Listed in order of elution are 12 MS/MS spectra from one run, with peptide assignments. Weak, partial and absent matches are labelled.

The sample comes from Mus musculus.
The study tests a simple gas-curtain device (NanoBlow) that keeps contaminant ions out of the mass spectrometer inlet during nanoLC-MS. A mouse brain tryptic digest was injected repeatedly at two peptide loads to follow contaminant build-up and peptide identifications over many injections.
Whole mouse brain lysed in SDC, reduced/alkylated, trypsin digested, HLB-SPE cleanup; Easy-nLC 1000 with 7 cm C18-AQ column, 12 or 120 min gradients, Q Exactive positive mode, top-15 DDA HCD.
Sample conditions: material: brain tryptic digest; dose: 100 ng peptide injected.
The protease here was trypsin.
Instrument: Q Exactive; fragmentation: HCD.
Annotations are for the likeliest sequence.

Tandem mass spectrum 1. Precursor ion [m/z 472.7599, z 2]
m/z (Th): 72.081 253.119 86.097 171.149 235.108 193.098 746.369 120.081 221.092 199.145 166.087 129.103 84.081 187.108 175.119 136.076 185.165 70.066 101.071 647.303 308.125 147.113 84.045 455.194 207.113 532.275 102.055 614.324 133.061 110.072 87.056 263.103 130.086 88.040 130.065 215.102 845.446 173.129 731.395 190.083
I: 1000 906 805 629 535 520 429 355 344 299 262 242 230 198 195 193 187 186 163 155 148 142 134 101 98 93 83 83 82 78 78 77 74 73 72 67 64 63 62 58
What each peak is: 175.119 y1; 532.275 y4; 647.303 y5; 746.369 y6; 845.446 y7; 199.145 b2; 171.149 a2; 72.081 imm(V); 84.045 imm(E-18); 86.097 imm(L/I); 88.040 imm(D); 102.055 imm(E)
Proposed sequence: VVVDDIER
Est. probability: 99%
PTMs: none | Mass error: +8.2 ppm | Matched intensity: 41% | Bonds covered: 5 of 7 | From protein: Vesicle-fusing ATPase (Nsf, P46460) | Taxon: Mus musculus

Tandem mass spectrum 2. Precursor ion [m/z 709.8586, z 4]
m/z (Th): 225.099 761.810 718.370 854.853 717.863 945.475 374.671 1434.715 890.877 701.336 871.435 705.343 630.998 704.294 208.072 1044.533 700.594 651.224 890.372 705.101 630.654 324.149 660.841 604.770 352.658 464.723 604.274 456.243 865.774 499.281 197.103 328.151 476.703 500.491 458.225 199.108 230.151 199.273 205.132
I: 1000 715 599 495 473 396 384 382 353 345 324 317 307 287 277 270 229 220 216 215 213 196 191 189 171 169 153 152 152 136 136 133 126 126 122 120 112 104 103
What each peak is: 1434.715 y12; 717.863 y12^2; 945.475 y16^2; 630.654 y16^3; 1044.533 y18^2; 225.099 b2; 324.149 b6^2; 374.671 b7^2; 701.336 b13^2; 499.281 y4-17; 464.723 b9-18^2; 197.103 a2; 705.101 precursor-18^4; 705.343 precursor-17^4; 199.108 internal PT; 230.151 internal TK; 328.151 internal TPE; 456.243 internal PETK; 718.370 y12^2 iso1
Proposed sequence: SHSPTHTPTPETKPPTEDELHQQIK isolated at M+1
Est. probability: 60%
Next best: anything else [40%]

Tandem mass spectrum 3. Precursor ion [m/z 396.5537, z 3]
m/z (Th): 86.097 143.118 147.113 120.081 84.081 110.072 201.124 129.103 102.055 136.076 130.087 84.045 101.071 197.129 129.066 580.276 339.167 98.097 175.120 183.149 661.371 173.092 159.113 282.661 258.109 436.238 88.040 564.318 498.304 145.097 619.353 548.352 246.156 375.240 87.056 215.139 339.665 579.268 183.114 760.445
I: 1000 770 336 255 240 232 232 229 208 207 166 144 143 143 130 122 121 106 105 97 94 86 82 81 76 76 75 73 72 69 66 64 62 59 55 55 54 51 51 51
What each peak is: 147.113 y1; 498.304 y4; 661.371 y5; 760.445 y6; 129.103 y1-18; 130.087 y1-17; 436.238 y7-18^2; 143.118 a1; 101.071 internal GA-28; 129.066 internal GA; 197.129 internal TL-18; 215.139 internal TL; 258.109 internal GAE; 84.045 imm(E-18); 84.081 imm(K-17); 86.097 imm(L/I); 102.055 imm(E); 110.072 imm(H); 136.076 imm(Y)
Proposed sequence: [Carbamidomethyl]-LGAEVYHTLK
Est. probability: 35%
Next best: anything else [65%]

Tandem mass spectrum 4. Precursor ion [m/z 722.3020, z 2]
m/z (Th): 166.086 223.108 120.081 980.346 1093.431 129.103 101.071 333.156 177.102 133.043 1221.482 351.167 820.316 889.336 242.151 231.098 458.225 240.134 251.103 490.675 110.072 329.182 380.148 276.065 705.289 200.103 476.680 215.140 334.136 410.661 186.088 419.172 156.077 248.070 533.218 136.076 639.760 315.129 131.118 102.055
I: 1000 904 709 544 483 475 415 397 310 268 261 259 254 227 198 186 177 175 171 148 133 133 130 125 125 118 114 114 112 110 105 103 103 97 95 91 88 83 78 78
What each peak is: 166.086 y1; 223.108 y2; 351.167 y3; 329.182 b3; 458.225 b4; 705.289 b6; 820.316 b7; 410.661 b7^2; 980.346 b8; 490.675 b8^2; 1093.431 b9; 1221.482 b10; 639.760 b11^2; 333.156 y3-18; 240.134 b2-18; 186.088 internal QG; 242.151 internal LQ; 248.070 internal SC[Carbamidomethyl]; 276.065 internal C[Carbamidomethyl]D; 101.071 imm(Q); 102.055 imm(E); 120.081 imm(F); 133.043 imm(C(cam))
Proposed sequence: KEAESC[Carbamidomethyl]DC[Carbamidomethyl]LQGF
Est. probability: 99%
PTMs: carbamidomethylation on C6 and carbamidomethylation on C8 | Mass error: +6.1 ppm | Matched intensity: 73% | Bonds covered: 8 of 11

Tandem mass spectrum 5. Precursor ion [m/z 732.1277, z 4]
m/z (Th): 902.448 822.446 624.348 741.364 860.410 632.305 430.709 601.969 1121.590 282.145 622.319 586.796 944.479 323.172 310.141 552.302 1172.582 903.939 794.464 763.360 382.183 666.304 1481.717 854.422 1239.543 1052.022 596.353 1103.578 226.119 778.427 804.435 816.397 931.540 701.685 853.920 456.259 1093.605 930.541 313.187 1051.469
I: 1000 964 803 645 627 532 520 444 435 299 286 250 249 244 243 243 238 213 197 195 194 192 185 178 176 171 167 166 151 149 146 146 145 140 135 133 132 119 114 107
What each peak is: 666.304 y6; 763.360 y7; 382.183 y7^2; 860.410 y8; 430.709 y8^2; 1172.582 y11; 586.796 y11^2; 1481.717 y14; 741.364 y14^2; 853.920 y16^2; 902.448 y17^2; 601.969 y17^3; 1052.022 y20^2; 701.685 y20^3; 456.259 b4; 624.348 b6; 822.446 b8; 1121.590 b11; 804.435 b8-18; 1103.578 b11-18; 552.302 b11-18^2; 596.353 a6; 1093.605 a11; 226.119 internal PQ; 310.141 internal PPD; 313.187 internal PSK; 323.172 internal PPQ; 622.319 internal PTTPPQ; 632.305 internal PPQPPD; 854.422 y16^2 iso1
Proposed sequence: RPTTPAPTPTTPPQPPDPSKPPPGPMQH isolated at M+1
Est. probability: 90%
PTMs: none | Matched intensity: 85% | Bonds covered: 10 of 27

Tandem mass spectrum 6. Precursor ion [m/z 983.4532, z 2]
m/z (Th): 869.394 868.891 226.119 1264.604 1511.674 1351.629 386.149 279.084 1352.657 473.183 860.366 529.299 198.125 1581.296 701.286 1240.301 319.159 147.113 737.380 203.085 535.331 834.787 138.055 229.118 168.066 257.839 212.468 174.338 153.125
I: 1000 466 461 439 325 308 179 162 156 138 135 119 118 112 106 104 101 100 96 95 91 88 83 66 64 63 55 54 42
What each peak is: 147.113 y1; 535.331 y4; 737.380 y6; 1264.604 y11; 1351.629 y12; 1511.674 y13; 868.891 y15^2; 229.118 b2; 701.286 b6; 860.366 y15-17^2; 198.125 internal PQ-28; 226.119 internal PQ; 386.149 internal PQC[Carbamidomethyl]; 473.183 internal PQC[Carbamidomethyl]S; 869.394 y15^2 iso1
Proposed sequence: LDPQC[Carbamidomethyl]SPSDDLSDQFIK isolated at M+1
Est. probability: 90%
PTMs: carbamidomethylation on C5 | Matched intensity: 76% | Bonds covered: 7 of 16 | From protein: Protein phosphatase 1 regulatory subunit 17 (Ppp1r17, Q9Z2E4) | Taxon: Mus musculus

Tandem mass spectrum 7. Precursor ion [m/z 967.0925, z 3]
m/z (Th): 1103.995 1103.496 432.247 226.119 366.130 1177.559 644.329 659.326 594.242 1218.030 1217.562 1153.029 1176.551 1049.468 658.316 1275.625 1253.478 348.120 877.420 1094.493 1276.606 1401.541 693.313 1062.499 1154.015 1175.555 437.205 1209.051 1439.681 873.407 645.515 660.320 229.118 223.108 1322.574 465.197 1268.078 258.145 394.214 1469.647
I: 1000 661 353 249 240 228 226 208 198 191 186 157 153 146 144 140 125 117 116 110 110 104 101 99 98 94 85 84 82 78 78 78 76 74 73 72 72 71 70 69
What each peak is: 877.420 y8; 1049.468 y10; 1322.574 y13; 1469.647 y14; 1103.496 y22^2; 1153.029 y23^2; 1217.562 y24^2; 366.130 b3; 465.197 b4; 594.242 b5; 693.313 b6; 1094.493 y22-18^2; 1209.051 y24-17^2; 348.120 b3-18; 223.108 a2; 437.205 a4; 258.145 internal ASV; 1103.995 y22^2 iso1
Proposed sequence: YSDVEVPASVTGHSFASDGDSGTC[Carbamidomethyl]SPLR isolated at M+1
Est. probability: 40%
Next best: anything else [60%]

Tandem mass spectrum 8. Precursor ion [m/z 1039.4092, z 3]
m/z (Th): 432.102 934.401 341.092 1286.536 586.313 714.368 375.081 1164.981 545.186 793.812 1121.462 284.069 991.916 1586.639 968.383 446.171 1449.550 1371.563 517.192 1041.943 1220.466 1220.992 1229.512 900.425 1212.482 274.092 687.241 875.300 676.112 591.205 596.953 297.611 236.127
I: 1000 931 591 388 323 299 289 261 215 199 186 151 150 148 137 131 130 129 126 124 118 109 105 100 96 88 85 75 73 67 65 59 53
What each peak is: 586.313 y4; 714.368 y5; 900.425 y7; 1449.550 y11; 1586.639 y12; 793.812 y12^2; 934.401 y15^2; 991.916 y16^2; 1121.462 y18^2; 1164.981 y19^2; 1286.536 y21^2; 1371.563 y23^2; 375.081 b3; 432.102 b4; 545.186 b5; 875.300 b8; 517.192 a5; 446.171 internal C[Carbamidomethyl]GLD
Proposed sequence: C[Pyro-carbamidomethyl]AC[Carbamidomethyl]GLDQSC[Carbamidomethyl]VDPALHC[Carbamidomethyl]NC[Carbamidomethyl]DADQPQWR
Est. probability: 40%
Next best: anything else [60%]

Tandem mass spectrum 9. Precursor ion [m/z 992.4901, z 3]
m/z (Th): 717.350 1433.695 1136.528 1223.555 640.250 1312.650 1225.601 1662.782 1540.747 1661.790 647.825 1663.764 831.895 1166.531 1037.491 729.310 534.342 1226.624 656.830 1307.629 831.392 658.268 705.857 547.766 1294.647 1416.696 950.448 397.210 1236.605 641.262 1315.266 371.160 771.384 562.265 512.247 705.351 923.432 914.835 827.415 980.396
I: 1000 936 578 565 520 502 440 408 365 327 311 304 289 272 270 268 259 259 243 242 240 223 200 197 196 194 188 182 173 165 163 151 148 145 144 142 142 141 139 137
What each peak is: 534.342 y4; 950.448 y8; 1037.491 y9; 1166.531 y10; 1223.555 y11; 1433.695 y13; 717.350 y13^2; 1661.790 y15; 831.392 y15^2; 1312.650 b14; 656.830 b14^2; 705.351 b15^2; 1540.747 b16; 547.766 b12-18^2; 1294.647 b14-18; 647.825 b14-18^2; 397.210 internal PLGE; 705.857 b15^2 iso1; 831.895 y15^2 iso1; 1662.782 y15 iso1
Proposed sequence: APSERPGTSAGTLSPMPLGESGEDDVFLR isolated at M+2
Est. probability: 90%
PTMs: none | Matched intensity: 60% | Bonds covered: 8 of 28 | From protein: PH and SEC7 domain-containing protein 3 (Psd3, Q2PFD7) | Taxon: Mus musculus

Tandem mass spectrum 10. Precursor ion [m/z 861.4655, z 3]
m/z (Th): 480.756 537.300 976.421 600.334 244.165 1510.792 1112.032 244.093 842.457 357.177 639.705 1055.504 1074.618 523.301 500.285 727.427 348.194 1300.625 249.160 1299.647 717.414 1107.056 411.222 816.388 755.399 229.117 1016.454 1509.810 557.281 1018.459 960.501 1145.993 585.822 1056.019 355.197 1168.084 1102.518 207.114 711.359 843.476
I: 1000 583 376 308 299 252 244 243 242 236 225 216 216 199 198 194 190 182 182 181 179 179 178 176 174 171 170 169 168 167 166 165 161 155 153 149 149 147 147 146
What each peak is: 1016.454 y8; 1299.647 y11; 1509.810 y13; 755.399 y13^2; 717.414 b7; 960.501 b9; 480.756 b9^2; 537.300 b10^2; 585.822 b11^2; 727.427 b14^2; 357.177 internal QDL
Proposed sequence: IRPGGVHQDLPLGLLDDIYEFSK
Est. probability: 90%
PTMs: none | Mass error: +8.0 ppm | Matched intensity: 36% | Bonds covered: 7 of 22 | From protein: NADH dehydrogenase [ubiquinone] iron-sulfur protein 2, mitochondrial (Ndufs2, Q91WD5) | Taxon: Mus musculus

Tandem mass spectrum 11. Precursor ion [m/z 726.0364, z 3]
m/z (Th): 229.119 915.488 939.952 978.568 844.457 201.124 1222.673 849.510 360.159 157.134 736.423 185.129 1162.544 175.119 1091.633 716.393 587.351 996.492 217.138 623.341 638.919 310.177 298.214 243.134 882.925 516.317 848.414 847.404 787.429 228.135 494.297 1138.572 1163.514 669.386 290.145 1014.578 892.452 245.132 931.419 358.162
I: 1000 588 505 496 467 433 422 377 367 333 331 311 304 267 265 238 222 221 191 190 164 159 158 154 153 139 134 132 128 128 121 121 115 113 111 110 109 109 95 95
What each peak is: 175.119 y1; 290.145 y2; 516.317 y4; 587.351 y5; 716.393 y6; 787.429 y7; 844.457 y8; 915.488 y9; 1014.578 y10; 847.404 y16^2; 882.925 y17^2; 939.952 y18^2; 996.492 y19^2; 185.129 b2; 298.214 b3; 1162.544 b11; 931.419 y18-17^2; 157.134 a2; 201.124 internal LD-28; 228.135 internal IN; 229.119 internal LD; 243.134 internal EL
Proposed sequence: ALINADELANDVAGAEALLDR with a sodium ion in place of a proton (+21.982 Da); the site is not settled
Est. probability: 90%
From protein: Spectrin alpha chain, non-erythrocytic 1 (Sptan1, P16546) | Taxon: Mus musculus

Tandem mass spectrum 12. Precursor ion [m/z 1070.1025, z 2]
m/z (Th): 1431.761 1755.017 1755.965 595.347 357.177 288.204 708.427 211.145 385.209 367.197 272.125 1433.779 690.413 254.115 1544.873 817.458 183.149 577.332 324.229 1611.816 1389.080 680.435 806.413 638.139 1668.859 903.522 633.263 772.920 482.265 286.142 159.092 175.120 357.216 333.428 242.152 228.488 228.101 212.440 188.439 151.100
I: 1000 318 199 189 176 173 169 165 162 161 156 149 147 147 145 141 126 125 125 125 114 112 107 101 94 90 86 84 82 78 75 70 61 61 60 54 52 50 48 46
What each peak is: 175.120 y1; 288.204 y2; 817.458 y7; 1431.761 y13; 1544.873 y14; 772.920 y14^2; 1755.017 y16; 272.125 b3; 385.209 b4; 482.265 b5; 595.347 b6; 708.427 b7; 254.115 b3-18; 367.197 b4-18; 577.332 b6-18; 690.413 b7-18; 357.216 a4; 680.435 a7; 183.149 internal LP-28; 211.145 internal LP; 324.229 internal LPI
Proposed sequence: PSSLPILPSGPLYPGLFDIR
Est. probability: 90%
PTMs: none | Mass error: +6.0 ppm | Matched intensity: 69% | Bonds covered: 8 of 19 | From protein: SH3 and multiple ankyrin repeat domains protein 1 (Shank1, D3YZU1) | Taxon: Mus musculus